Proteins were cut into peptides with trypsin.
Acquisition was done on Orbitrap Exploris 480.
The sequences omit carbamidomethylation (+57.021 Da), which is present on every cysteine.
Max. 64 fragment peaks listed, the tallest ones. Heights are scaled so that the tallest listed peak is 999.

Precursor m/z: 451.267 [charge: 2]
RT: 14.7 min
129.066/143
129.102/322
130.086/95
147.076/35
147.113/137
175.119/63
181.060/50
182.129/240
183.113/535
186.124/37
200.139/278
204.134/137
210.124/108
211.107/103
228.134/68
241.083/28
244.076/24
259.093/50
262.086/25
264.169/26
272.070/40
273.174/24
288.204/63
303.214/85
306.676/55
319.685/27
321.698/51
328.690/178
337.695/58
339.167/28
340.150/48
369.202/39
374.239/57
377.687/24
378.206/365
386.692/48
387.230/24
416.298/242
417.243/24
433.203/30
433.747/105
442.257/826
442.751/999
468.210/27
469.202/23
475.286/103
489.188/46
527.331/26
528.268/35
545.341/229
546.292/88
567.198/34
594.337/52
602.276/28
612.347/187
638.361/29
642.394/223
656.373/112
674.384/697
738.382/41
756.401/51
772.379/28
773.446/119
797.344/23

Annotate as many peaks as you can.
y1 (175.119) | y2 (288.204) | y3 (416.298) | y4 (545.341) | y4++ (273.174) | y5 (642.394) | y5++ (321.698) | y4-H2O (527.331) | y4-H2O++ (264.169) | y6-NH3 (756.401) | precursor-NH3++ (442.751)

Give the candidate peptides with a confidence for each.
{"KMPEKLR": 0.99}

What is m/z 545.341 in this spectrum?
The ion y4 gives the peak at m/z 545.341; it corresponds to the last 4 residues (EKLR), charge 1+.

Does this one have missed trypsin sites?
Missed after K1 and K5; count 2.